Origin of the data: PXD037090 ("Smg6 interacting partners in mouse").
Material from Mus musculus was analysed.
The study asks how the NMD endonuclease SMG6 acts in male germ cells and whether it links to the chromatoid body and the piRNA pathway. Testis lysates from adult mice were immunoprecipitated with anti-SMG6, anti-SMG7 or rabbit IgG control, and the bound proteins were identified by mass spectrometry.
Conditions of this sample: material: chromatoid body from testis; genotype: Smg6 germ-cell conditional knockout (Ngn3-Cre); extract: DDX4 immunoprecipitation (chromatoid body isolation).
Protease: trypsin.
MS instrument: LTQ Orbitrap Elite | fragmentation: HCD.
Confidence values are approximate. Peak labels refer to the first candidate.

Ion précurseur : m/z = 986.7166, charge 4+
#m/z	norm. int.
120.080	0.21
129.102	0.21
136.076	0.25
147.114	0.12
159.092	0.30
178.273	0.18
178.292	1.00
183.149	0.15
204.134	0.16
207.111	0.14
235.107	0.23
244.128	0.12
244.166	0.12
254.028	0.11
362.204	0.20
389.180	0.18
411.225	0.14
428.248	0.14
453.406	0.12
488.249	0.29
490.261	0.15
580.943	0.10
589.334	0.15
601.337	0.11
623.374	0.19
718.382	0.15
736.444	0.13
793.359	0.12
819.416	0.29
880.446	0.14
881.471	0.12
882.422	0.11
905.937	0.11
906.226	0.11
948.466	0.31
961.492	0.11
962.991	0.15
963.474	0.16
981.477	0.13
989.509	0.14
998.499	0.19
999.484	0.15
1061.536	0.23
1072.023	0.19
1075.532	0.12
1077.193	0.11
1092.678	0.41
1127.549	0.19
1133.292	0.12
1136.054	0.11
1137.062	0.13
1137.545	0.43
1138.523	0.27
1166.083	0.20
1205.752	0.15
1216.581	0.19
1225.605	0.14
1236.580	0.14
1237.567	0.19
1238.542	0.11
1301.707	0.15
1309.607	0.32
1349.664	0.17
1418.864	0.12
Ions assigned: 147.11 y(1) +K, 204.13 y(2) +G, 362.20 y(4) +SA, 490.26 y(5) +Q, 589.33 y(6) +V, 718.38 y(7) +E, 819.42 y(8) +T, 948.47 y(9) +E, 1061.54 y(10) +L, 962.99 y(17)^2, 998.50 y(18)^2 +A, 1072.02 y(19)^2 +F, 1136.05 y(20)^2 +Q, 235.11 b(2) +AY, 129.10 y(1)-H2O, 989.51 y(18)-H2O^2, 1127.55 y(20)-NH3^2, 389.18 b(4)-H2O, 488.25 b(5)-H2O, 601.34 b(6)-H2O, 999.48 b(10)-H2O, 1309.61 b(12)-H2O, 207.11 a(2), 120.08 immonium F, 136.08 immonium Y, 159.09 immonium W
Putative peptide: AYATVIDGPEYFWC(cam)QFADSEKLQYLETEVQSAGK
Confidence: 90%
Competing matches: none close
Chemical formula: C179H259N41O58S
Cleavages seen: 14 of 33
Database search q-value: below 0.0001
Protein: Tudor domain-containing protein 6 (Tdrd6, P61407)
Residues: 1526-1559